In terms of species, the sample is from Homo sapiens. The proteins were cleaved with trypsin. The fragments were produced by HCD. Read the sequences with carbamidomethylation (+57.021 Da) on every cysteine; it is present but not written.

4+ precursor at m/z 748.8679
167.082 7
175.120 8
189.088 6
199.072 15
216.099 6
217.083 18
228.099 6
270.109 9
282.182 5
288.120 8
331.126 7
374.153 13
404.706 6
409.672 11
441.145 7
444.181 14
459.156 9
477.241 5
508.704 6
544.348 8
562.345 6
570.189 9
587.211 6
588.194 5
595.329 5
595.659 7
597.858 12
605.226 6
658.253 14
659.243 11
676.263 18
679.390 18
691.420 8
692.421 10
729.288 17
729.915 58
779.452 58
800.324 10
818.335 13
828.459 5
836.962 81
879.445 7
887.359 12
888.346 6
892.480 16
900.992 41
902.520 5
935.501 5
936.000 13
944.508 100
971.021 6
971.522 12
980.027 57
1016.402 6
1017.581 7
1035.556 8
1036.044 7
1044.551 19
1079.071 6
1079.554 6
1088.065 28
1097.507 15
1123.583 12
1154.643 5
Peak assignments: 944.51 y16^2; 836.96 y14^2; 779.45 y13^2; 729.92 y12^2; 980.03 y17^2; 900.99 y15^2; 1088.07 y19^2; 1044.55 y18^2; 679.39 y11^2; 217.08 int(DT); 676.26 b6; 729.29 b7-H2O; 892.48 y15-NH3^2; 199.07 int(DT-H2O); 658.25 b6-H2O; 818.34 b8; 936.00 y16-NH3^2; 971.52 y17-NH3^2; 597.86 y10^2; 1123.58 y20^2; 887.36 b9-H2O; 800.32 b8-H2O; 459.16 b4-NH3; 270.11 int(ASE-H2O); 288.12 int(ASE); 175.12 y1; 331.13 int(SQD); 1036.04 y18-NH3^2; 971.02 y17-H2O^2; 1079.55 y19-NH3^2; 562.35 y9^2; 1016.40 b10-H2O; 189.09 int(DT-CO); 605.23 b5; 216.10 int(SQ); 888.35 b9-NH3; 587.21 b5-H2O; 935.50 y16-H2O^2; 588.19 b5-NH3
Candidate: QMDTEAAASEASQDVTYAQLHSLTLRR [0.99]
Mods: none
Precursor error: +2.3 ppm
Explained intensity: 79%
Bonds covered: 15 of 26
Source protein: Leukocyte immunoglobulin-like receptor subfamily B member 3 (LILRB3, O75022)
Location: 579-605
Organism: Homo sapiens
Order taken from the database: Q1-E5, Q19-R26